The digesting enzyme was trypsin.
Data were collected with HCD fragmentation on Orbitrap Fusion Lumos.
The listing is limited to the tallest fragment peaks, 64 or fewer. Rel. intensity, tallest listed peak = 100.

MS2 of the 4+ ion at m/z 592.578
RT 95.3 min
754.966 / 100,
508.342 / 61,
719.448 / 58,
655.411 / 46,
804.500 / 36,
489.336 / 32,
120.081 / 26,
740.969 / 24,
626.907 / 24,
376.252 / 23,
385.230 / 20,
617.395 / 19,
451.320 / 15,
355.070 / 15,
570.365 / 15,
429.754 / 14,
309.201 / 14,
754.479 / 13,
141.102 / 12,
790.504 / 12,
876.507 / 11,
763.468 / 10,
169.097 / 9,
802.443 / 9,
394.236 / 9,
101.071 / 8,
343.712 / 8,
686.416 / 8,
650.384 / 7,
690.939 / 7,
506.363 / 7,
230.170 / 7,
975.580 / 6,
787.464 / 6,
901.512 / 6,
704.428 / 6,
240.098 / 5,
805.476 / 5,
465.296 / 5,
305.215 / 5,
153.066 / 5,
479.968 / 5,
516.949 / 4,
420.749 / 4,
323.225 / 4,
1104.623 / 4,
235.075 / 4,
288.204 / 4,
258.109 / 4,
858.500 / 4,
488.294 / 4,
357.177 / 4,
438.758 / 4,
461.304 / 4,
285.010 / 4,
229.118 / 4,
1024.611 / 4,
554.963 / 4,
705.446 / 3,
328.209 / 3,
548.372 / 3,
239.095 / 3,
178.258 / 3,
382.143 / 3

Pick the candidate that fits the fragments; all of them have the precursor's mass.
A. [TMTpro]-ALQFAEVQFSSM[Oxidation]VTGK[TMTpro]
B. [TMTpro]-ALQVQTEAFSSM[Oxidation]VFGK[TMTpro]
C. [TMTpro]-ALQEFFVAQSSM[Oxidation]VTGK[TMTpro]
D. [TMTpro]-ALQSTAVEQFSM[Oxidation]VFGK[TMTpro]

Answer: D

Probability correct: 0.99
Ion assignments: 451.320 [y1], 508.342 [y2], 655.411 [y3], 328.209 [y3++], 754.479 [y4], 901.512 [y5], 376.252 [b1], 489.336 [b2], 617.395 [b3], 704.428 [b4], 805.476 [b5], 876.507 [b6], 975.580 [b7], 1104.623 [b8], 686.416 [b4-H2O], 787.464 [b5-H2O], 858.500 [b6-H2O], 357.177 [int(VEQ)], 382.143 [int(FSM[Oxidation])], 101.071 [imm(Q)], 120.081 [imm(F)], 305.215 [cleaved tag]